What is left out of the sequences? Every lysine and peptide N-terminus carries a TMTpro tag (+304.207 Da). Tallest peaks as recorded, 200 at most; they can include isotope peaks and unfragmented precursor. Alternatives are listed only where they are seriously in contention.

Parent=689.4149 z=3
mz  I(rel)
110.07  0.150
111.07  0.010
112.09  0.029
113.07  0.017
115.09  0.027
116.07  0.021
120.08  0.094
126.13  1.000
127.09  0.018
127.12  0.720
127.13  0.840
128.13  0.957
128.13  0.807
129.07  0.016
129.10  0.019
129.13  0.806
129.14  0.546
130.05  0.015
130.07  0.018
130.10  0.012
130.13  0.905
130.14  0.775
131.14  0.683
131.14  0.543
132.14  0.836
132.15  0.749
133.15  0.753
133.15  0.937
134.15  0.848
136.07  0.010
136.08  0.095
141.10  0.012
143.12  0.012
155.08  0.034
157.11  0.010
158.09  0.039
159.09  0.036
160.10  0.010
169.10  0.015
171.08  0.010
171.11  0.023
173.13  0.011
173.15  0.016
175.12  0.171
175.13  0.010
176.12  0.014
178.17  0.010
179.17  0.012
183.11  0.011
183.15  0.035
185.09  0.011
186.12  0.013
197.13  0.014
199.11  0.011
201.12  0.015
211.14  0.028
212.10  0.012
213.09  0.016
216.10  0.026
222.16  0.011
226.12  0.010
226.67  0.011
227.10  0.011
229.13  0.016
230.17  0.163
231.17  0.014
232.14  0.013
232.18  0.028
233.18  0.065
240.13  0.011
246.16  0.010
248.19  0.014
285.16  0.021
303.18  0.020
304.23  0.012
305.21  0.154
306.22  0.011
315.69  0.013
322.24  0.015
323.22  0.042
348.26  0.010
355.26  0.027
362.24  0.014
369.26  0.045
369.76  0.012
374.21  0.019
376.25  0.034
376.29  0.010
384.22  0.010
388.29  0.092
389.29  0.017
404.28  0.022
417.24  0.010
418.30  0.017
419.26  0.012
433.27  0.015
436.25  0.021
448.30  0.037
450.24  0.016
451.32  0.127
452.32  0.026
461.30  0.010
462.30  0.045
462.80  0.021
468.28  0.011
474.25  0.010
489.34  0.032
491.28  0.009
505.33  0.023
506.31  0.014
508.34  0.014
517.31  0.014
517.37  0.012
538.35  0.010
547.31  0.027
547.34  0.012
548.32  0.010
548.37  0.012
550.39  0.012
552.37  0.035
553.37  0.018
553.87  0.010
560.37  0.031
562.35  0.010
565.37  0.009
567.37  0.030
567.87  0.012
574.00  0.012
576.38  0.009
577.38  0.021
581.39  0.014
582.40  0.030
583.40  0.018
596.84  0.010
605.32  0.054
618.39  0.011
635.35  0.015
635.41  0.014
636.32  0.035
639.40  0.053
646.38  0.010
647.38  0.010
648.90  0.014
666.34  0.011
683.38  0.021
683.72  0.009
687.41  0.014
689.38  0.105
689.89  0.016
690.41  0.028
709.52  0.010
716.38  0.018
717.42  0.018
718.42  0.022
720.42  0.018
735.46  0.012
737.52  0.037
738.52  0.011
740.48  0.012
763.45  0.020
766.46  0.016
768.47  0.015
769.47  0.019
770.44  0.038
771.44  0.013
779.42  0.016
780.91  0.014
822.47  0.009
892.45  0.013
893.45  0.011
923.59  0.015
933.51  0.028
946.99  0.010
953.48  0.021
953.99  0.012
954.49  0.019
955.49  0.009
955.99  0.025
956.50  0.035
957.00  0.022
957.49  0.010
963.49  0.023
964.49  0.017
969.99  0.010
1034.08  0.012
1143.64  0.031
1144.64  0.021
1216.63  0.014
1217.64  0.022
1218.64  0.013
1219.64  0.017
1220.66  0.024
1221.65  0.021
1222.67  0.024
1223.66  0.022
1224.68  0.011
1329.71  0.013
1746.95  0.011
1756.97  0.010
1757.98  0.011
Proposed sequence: KWPLYMSTK (almost certain, 99%)
Modifications: only the fixed ones
Precursor error: +0.6 ppm
Bond coverage: 7 of 8
Source protein: Isocitrate dehydrogenase [NADP], mitochondrial (IDH2, P48735)
Residues: 243-251
Protein's organism: Homo sapiens
Measured neutral mass: 2065.223 Da
Stretches of unproven order: P3-L4
Annotated peaks: y1+ at 451.32, y2+ at 552.37, y3+ at 639.40, y4+ at 770.44, y5+ at 933.51, y7+ at 1143.64, y8+ at 1329.71, b1+ at 737.52, b1++ at 369.26, b2+ at 923.59, b2++ at 462.30, b4++ at 567.37, b5++ at 648.90, a1+ at 709.52, PLY internal at 374.21, imm(Y) at 136.08, imm(W) at 159.09, cleaved tag at 305.21, tag reporter at 126.13, tag reporter at 127.12, tag reporter at 127.13, tag reporter at 128.13, tag reporter at 128.13, tag reporter at 129.13, tag reporter at 129.14, tag reporter at 130.13, tag reporter at 130.14, tag reporter at 131.14, tag reporter at 131.14, tag reporter at 132.14, tag reporter at 132.15, tag reporter at 133.15, tag reporter at 133.15, tag reporter at 134.15, imm(W) M+1 at 160.10, cleaved tag M+1 at 306.22, b1++ M+1 at 369.76, y1+ M+1 at 452.32, b2++ M+1 at 462.80, y2+ M+1 at 553.37, b4++ M+1 at 567.87, b1+ M+1 at 738.52, y4+ M+1 at 771.44, y7+ M+1 at 1144.64

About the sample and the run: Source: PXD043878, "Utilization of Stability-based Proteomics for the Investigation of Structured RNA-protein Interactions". The material is from Homo sapiens. Sample conditions: strain: LNCaP; material: nuclear lysate. Digestion of the proteins employed trypsin. Setup: Orbitrap Exploris 480, HCD.